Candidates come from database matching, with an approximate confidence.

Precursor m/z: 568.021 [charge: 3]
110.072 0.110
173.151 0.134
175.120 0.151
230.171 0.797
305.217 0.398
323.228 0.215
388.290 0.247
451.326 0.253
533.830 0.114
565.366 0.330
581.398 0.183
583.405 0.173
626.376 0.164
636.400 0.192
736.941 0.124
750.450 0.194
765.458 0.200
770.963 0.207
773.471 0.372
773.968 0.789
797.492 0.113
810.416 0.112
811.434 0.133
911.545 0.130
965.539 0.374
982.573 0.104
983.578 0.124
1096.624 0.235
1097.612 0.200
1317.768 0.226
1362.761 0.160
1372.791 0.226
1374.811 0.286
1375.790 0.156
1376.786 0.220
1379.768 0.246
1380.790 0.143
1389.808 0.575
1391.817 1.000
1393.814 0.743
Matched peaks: cleaved tag = 305.217; y1 = 451.326; b4^2 = 533.830; y2 = 565.366; b6^2 = 626.376; y3 = 636.400; y4 = 750.450; y6 = 965.539
Putative IDs: {"[+304.2071]-K[+304.2071]SQNANK[+304.2071]": "90%"}
Mods: a TMTpro tag on the N-terminus, a TMTpro tag on K1 and a TMTpro tag on K7 | Formula: C55[13C]21H131N15[15N]6O21 | Calculated monoisotopic mass: 1701.0355 Da | Matched intensity: 19% | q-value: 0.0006 | Taxon: Mus musculus | Observed mass: 1701.041 Da

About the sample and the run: The sample was sourced from Mus musculus. Digested with trypsin. Instrument for these spectra: Orbitrap Fusion Lumos.